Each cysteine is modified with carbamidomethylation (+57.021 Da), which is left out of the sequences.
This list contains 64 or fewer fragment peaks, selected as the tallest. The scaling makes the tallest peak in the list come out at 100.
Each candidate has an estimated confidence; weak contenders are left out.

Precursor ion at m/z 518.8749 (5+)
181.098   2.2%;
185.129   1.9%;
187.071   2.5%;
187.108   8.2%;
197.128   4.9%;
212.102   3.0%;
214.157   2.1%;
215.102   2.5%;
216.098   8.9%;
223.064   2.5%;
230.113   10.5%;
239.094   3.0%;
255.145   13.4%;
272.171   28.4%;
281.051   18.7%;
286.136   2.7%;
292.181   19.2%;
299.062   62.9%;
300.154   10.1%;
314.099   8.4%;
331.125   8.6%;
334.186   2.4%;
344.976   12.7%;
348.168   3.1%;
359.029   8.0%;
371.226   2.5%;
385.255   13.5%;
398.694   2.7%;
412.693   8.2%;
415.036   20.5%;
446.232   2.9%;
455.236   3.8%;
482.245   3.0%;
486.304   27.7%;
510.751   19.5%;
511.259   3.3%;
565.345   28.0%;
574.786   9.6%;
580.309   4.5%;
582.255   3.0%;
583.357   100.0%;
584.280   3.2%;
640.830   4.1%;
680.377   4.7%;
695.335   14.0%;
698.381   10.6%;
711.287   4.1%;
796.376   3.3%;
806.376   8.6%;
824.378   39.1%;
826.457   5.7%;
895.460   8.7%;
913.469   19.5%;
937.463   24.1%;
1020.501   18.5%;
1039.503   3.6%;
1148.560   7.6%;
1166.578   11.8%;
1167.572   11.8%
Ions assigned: 272.171 (y2) | 385.255 (y3) | 486.304 (y4) | 583.357 (y5) | 292.181 (y5++) | 698.381 (y6) | 913.469 (y8) | 580.309 (b5) | 695.335 (b6) | 348.168 (b6++) | 824.378 (b7) | 412.693 (b7++) | 937.463 (b8) | 1166.578 (b10) | 255.145 (y2-NH3) | 565.345 (y5-H2O) | 680.377 (y6-H2O) | 895.460 (y8-H2O) | 197.128 (b2-H2O) | 334.186 (b3-H2O) | 806.376 (b7-H2O) | 1020.501 (b9-H2O) | 510.751 (b9-H2O++) | 1148.560 (b10-H2O) | 574.786 (b10-H2O++) | 185.129 (int IA) | 187.071 (int AD) | 187.108 (int VS) | 212.102 (int TQ-H2O) | 215.102 (int VD) | 216.098 (int SQ) | 230.113 (int TQ) | 300.154 (int IAD) | 331.125 (int SQD) | 1167.572 (b10 M+1)
Proposed peptides:
#1 ITHEVDELTQIIADVSQDPTLPR, probability 99%
Monoisotopic mass: 2589.3286 Da
Error: +3.7 ppm
Bonds covered: 11 of 22
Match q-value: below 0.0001
Taxon: Homo sapiens
Precursor neutral mass: 2589.338 Da

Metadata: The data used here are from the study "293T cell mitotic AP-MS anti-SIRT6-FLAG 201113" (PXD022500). Taxon: Homo sapiens. Experimental condition: strain: HEK293T; material: cells; treatment: paclitaxel (mitotic arrest); time: mitosis; medium: DMEM with 10% fetal bovine serum; extract: anti-FLAG immunoprecipitation, in-gel digest. Protease: trypsin. MS/MS on Q Exactive HF, fragmentation by HCD.